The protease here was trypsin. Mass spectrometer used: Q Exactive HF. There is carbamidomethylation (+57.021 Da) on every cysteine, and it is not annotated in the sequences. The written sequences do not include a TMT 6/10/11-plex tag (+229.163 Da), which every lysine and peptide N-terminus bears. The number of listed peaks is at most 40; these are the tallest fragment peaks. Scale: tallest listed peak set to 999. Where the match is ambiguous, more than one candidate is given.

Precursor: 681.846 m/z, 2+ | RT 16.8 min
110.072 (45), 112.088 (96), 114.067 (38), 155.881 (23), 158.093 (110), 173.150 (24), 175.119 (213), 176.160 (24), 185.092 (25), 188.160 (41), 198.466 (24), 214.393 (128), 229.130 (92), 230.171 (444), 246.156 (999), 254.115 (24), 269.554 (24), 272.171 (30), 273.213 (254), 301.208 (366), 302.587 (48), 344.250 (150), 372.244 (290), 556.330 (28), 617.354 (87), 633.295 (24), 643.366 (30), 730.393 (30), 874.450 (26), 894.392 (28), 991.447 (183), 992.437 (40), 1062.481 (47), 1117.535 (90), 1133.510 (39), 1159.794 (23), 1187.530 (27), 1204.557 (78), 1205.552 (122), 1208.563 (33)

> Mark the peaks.
ion	m/z
y1 +R	175.119
y2 +A	246.156
y7	633.295
y10 +SSS	894.392
y11 +P	991.447
y12 +A	1062.481
b1 +A	301.208
b2 +A	372.244
b4 +PS	556.330
b5 +S	643.366
b6 +S	730.393
b8 +SG	874.450
b11 +AGD	1117.535
y1-NH3	158.093
y2-NH3	229.130
a1	273.213
a2	344.250
int. PS	185.092
Imm-R-NH3	112.088
whole tag	230.171

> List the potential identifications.
AAPSSSSGAGDAR (confident, 99%)

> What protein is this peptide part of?
Lysophosphatidylcholine acyltransferase 1 (Lpcat1, Q3TFD2), residues 10 to 22.

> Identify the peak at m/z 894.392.
That peak, m/z 894.392, is y10: the last 10 residues (SSSSGAGDAR), charge 1+.

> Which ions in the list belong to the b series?
b1, b2, b4, b5, b6, b8 and b11.